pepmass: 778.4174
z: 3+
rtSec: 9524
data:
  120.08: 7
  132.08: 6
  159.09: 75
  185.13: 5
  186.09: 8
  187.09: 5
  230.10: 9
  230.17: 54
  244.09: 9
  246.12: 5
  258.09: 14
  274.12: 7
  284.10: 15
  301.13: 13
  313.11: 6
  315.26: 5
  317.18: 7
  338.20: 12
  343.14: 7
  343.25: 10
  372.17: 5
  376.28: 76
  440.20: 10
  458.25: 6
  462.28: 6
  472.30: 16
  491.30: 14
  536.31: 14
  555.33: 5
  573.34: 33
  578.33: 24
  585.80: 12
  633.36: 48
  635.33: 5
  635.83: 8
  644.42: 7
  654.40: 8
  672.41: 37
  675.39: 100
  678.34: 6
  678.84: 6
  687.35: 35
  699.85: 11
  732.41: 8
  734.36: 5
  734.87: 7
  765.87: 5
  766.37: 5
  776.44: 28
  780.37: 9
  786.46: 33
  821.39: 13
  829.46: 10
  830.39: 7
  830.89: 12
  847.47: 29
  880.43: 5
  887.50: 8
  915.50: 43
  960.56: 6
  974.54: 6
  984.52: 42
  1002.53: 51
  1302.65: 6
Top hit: (tmt)-IETVNESWNALATPSDK(tmt)
Confidence: very strong
Elemental formula: C97[13C]8H167N23[15N]2O34
Intensity explained: 71%
Bond coverage: 15 of 16
Source protein: Cytoplasmic aconitate hydratase (ACO1, P21399)
Position in protein: 616-632
Species: Homo sapiens
Order taken from the database: W8-N9
Labelled peaks: [(159.09, "imm(W)"), (185.13, "internal AL"), (186.09, "internal NA"), (230.17, "whole tag"), (244.09, "internal NE"), (246.12, "internal SW-CO"), (274.12, "internal SW"), (301.13, "internal WN"), (315.26, "a1"), (338.20, "y4^2"), (343.25, "b1"), (372.17, "internal WNA"), (376.28, "y1"), (472.30, "b2"), (491.30, "y2"), (555.33, "b3-H2O"), (573.34, "b3"), (578.33, "y3"), (644.42, "a4"), (654.40, "b4-H2O"), (672.41, "b4"), (675.39, "y4"), (776.44, "y5"), (786.46, "b5"), (829.46, "y6-H2O"), (847.47, "y6"), (887.50, "a6"), (915.50, "b6"), (960.56, "y7"), (974.54, "a7"), (984.52, "b7-H2O"), (1002.53, "b7"), (1302.65, "b9")]

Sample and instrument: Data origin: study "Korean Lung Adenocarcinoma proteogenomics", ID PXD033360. The sample was sourced from Homo sapiens. Recorded for this sample: material: lung tissue; clinical group: never-smoker lung adenocarcinoma without EGFR or ALK alteration; extract: tryptic peptides, high-pH reversed-phase fraction, global proteome; fraction: 20. Enzyme: trypsin. Instrument = Q Exactive; fragmentation = HCD.